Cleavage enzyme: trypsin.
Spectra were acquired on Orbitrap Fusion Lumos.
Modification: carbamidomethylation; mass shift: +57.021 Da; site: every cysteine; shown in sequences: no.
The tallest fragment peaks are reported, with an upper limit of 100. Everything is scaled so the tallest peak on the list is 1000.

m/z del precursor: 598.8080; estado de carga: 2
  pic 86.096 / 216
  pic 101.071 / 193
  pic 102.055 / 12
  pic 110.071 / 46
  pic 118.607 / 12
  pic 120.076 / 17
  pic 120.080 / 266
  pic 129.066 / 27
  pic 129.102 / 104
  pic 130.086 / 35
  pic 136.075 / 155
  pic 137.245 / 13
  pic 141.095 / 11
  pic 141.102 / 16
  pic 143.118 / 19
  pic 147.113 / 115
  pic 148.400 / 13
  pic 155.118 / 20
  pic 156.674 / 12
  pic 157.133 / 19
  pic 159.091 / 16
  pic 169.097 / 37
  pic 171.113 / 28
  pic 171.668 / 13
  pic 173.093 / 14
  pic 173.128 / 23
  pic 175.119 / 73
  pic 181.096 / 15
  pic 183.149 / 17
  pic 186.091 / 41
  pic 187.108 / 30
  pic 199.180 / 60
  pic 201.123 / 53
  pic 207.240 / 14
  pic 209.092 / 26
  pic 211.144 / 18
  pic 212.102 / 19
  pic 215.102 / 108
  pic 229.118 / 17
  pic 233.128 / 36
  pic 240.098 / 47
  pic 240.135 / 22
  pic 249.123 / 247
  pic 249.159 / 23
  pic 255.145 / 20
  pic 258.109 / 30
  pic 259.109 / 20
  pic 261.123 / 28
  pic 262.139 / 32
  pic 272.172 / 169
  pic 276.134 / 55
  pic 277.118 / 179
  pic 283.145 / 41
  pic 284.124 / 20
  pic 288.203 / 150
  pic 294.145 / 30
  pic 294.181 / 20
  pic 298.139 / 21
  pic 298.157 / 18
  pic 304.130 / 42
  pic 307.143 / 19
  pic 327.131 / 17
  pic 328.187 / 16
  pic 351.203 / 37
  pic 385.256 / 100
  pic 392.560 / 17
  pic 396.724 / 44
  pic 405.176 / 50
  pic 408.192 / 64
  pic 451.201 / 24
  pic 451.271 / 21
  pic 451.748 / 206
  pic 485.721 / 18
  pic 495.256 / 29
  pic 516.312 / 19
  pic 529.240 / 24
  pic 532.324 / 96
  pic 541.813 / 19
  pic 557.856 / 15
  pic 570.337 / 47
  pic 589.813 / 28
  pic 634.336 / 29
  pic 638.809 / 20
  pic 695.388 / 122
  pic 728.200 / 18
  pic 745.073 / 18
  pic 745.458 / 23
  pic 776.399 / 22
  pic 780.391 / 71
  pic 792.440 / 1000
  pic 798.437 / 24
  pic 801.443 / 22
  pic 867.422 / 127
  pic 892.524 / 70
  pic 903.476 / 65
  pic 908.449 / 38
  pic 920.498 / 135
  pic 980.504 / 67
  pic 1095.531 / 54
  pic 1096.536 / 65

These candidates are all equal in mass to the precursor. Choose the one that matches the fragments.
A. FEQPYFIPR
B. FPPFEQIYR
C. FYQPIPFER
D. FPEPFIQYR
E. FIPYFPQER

A, which is FEQPYFIPR. Matched b and y ion counts: 10 for A, 2 for B, 1 for C, 1 for D and 1 for E.

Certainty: almost certain, 99%
Peaks accounted for: 86.096 (imm L/I), 101.071 (imm Q), 102.055 (imm E), 120.080 (imm F), 136.075 (imm Y), 175.119 (y1), 183.149 (internal IP-28), 211.144 (internal IP), 233.128 (internal PY-28), 240.098 (internal EQ-18), 249.123 (a2), 255.145 (y2-17), 258.109 (internal EQ), 259.109 (b2-18), 261.123 (internal PY), 272.172 (y2), 277.118 (b2), 385.256 (y3), 396.724 (y6^2+), 405.176 (b3), 408.192 (internal PYF), 532.324 (y4), 695.388 (y5), 792.440 (y6), 903.476 (y7-17), 920.498 (y7)